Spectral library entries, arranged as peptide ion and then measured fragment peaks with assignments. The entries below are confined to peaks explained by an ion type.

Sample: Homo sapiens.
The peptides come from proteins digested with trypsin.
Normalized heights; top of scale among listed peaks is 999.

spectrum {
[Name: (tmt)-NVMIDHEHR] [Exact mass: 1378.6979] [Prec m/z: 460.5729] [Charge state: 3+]
m/z (Th)|Relative intensity|assignment
104.053|336|imm M
110.072|962|imm H
112.087|65|imm R-NH3
157.108|13|y1-H2O
158.092|87|y1-NH3
175.119|559|y1
225.098|41|DH-CO internal
230.170|241|intact tag
239.114|44|HE-CO internal
249.098|102|HE-H2O internal
253.092|80|DH internal
267.109|109|HE internal
289.644|42|y4++
294.168|32|y2-H2O
295.151|86|y2-NH3
312.178|460|y2
316.218|72|a1
344.213|665|b1
364.125|16|DHE-H2O internal
382.134|54|DHE internal
415.287|393|a2
423.210|53|y3-H2O
441.220|234|y3
443.281|999|b2
495.219|16|IDHE internal
519.196|14|DHEH internal
546.330|79|a3
560.269|13|y4-H2O
574.322|480|b3
578.279|345|y4
659.410|17|a4
676.277|12|y5-NH3
687.406|68|b4
693.304|145|y5
788.382|19|y6-H2O
802.434|227|b5
806.394|65|y6
}
Estimated confidence: almost certain

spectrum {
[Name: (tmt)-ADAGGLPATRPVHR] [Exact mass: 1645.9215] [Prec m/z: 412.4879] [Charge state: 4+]
m/z (Th)|Relative intensity|assignment
110.072|327|imm H
112.087|72|imm R-NH3
157.108|31|y1-H2O
158.092|67|y1-NH3
169.097|81|PA internal
175.119|513|y1
230.170|179|intact tag
254.654|11|y4++
270.145|20|PAT internal
273.212|49|a1
295.151|34|y2-NH3
301.207|70|b1
329.194|31|ATR internal
334.188|13|PVH internal
383.228|54|y6++
416.235|371|b2
426.245|63|PATR internal
487.272|219|b3
491.273|35|y4-NH3
508.298|239|y4
516.298|23|a4
544.292|376|b4
573.320|208|a5
601.314|999|b5
622.369|66|PATRPV internal
647.375|28|y5-NH3
686.404|90|a6
714.402|48|b6
748.422|78|y6-NH3
818.474|22|y7-H2O
819.455|98|y7-NH3
836.485|184|y7
916.510|46|y8-NH3
933.537|417|y8
}
Estimated confidence: almost certain

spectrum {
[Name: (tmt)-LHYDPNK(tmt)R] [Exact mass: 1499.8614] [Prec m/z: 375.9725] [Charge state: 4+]
m/z (Th)|Relative intensity|assignment
110.071|999|imm H
112.087|58|imm R-NH3
136.076|814|imm Y
158.092|46|y1-NH3
175.119|229|y1
212.102|36|PN internal
230.170|849|intact tag
240.660|69|b2++
251.103|25|YD-CO internal
266.692|23|y2++
279.098|27|YD internal
315.259|312|a1
323.714|15|y3++
343.254|606|b1
416.156|20|HYD internal
452.318|443|a2
472.308|20|NK(tmt) internal
480.313|354|b2
515.350|32|y2-NH3
629.398|44|y3-NH3
726.447|81|y4-NH3
743.472|756|y4
758.402|117|b4
858.497|28|y5
1021.564|43|y6
}
Estimated confidence: almost certain

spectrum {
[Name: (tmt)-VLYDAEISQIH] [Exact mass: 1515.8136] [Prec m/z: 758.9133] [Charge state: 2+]
m/z (Th)|Relative intensity|assignment
101.072|46|imm Q
102.055|49|imm E
110.071|465|imm H
156.077|999|y1
230.171|337|intact tag
251.152|44|y2-H2O
269.163|83|y2
301.244|49|a1
329.239|242|b1
442.323|219|b2
605.378|55|b3
720.411|473|b4
791.453|262|b5
892.494|148|a6
920.492|603|b6
1033.581|88|b7
1120.614|56|b8
}
Estimated confidence: almost certain

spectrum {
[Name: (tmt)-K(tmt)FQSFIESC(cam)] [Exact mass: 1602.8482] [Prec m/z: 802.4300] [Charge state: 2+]
m/z (Th)|Relative intensity|assignment
120.081|177|imm F
179.049|999|y1
230.170|767|intact tag
266.081|641|y2
475.301|239|b4++
548.831|198|b5++
587.423|200|b1
734.500|125|b2
862.556|205|b3
949.583|155|b4
1096.672|259|b5
}
Estimated confidence: almost certain